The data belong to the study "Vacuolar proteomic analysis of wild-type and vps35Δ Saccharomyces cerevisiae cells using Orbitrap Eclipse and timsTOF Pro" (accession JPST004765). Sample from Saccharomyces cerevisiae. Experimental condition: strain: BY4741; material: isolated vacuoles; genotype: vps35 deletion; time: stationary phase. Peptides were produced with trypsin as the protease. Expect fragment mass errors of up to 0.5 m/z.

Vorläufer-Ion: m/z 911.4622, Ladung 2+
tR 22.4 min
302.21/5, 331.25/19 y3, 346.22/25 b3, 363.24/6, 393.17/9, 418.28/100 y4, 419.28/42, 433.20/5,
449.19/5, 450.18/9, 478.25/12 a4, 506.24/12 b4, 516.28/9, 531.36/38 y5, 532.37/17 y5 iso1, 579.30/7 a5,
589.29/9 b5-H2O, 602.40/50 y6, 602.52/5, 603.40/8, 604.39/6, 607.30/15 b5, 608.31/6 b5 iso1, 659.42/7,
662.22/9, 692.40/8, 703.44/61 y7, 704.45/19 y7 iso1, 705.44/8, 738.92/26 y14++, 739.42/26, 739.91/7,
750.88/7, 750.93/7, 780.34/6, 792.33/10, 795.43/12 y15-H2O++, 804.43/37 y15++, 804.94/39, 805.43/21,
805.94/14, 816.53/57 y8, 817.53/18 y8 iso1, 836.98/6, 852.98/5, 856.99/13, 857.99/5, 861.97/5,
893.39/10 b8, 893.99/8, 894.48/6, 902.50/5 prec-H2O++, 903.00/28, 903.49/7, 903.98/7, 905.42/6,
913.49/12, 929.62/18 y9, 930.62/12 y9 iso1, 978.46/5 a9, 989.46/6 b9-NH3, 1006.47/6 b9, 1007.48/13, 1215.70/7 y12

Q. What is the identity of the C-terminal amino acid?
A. Arginine, R.

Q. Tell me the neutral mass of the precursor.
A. M = (m/z − 1.00728) × 2 = 1820.910 Da.

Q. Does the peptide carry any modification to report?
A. Yes. To report: carbamidomethylation on C4.

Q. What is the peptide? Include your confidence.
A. {"TIMC[+57.0215]TGDNILTAISVGR": "very strong, 99%"}

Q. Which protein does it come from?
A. Vacuolar cation-transporting ATPase YPK9 (YPK9, Q12697), residues 1049 to 1065.

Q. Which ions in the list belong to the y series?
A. y3, y4, y5, y6, y7, y8, y9, y12, y14 and y15.

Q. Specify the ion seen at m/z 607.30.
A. m/z 607.30 is identified as b5, representing the first 5 residues (TIMCT), charge 1+.

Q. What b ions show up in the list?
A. b3, b4, b5, b8 and b9.